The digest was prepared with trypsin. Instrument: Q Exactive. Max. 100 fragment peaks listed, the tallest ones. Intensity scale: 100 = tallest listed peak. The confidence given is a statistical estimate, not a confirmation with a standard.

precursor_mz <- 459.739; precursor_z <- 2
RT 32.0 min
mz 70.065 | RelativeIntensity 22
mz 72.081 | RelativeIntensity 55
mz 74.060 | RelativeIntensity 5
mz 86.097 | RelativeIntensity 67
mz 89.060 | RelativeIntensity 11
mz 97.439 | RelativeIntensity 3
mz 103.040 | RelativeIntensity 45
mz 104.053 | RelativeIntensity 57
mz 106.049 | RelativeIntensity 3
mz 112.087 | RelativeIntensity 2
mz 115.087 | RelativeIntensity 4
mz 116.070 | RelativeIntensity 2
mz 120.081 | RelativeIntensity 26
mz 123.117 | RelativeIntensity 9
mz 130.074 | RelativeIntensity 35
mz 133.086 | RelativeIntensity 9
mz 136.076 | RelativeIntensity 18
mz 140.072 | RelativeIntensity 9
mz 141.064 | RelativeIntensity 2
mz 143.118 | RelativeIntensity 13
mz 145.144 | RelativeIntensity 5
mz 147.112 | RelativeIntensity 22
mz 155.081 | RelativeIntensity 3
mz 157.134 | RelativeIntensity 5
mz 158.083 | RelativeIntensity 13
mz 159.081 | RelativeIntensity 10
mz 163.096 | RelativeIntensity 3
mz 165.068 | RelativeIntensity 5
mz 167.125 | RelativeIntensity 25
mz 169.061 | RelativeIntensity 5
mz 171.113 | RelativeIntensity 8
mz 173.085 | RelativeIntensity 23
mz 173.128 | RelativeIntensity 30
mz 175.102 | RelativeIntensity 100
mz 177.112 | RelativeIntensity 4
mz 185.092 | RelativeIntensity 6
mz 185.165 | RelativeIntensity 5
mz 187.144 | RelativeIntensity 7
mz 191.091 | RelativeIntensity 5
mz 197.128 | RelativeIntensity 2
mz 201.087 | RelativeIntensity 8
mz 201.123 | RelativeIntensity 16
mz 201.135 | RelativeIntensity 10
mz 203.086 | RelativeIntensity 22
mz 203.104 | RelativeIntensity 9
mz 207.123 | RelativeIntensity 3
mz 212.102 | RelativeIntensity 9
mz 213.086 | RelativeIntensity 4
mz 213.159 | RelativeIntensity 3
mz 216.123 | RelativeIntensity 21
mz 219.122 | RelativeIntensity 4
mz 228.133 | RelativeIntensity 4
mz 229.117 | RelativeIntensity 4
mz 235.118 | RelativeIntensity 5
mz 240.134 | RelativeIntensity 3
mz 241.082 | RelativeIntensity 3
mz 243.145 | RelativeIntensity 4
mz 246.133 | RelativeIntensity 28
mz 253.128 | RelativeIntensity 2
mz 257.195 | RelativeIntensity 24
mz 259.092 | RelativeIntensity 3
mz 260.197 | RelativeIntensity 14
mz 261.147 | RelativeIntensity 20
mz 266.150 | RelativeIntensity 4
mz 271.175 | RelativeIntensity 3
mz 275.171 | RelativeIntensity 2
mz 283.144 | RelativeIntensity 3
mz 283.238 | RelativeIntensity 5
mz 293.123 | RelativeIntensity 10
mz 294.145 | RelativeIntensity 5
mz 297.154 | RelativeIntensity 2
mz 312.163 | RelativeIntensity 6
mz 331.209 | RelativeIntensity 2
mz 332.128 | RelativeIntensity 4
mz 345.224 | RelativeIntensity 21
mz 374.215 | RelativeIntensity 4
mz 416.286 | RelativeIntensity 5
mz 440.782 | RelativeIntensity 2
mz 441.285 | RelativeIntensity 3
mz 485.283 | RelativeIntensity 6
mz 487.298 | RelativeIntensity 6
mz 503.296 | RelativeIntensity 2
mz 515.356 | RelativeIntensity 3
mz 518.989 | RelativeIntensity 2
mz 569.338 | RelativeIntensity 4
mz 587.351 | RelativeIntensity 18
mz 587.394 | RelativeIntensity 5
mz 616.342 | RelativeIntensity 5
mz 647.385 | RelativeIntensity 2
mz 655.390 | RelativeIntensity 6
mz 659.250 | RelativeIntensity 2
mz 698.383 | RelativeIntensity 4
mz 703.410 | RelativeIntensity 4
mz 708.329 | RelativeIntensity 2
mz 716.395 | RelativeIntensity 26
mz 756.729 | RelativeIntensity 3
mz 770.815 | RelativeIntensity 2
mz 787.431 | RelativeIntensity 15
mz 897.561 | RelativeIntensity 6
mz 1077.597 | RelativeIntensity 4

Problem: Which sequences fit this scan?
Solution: MAEELGLR
Confidence: 0.95
Close rivals: none

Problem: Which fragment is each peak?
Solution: 86.097 = immonium L/I; 104.053 = immonium M; 112.087 = immonium R-NH3; 203.086 = b2; 271.175 = y2-NH3; 332.128 = b3; 345.224 = y3; 441.285 = y4-NH3; 569.338 = y5-H2O; 587.351 = y5; 698.383 = y6-H2O; 716.395 = y6; 787.431 = y7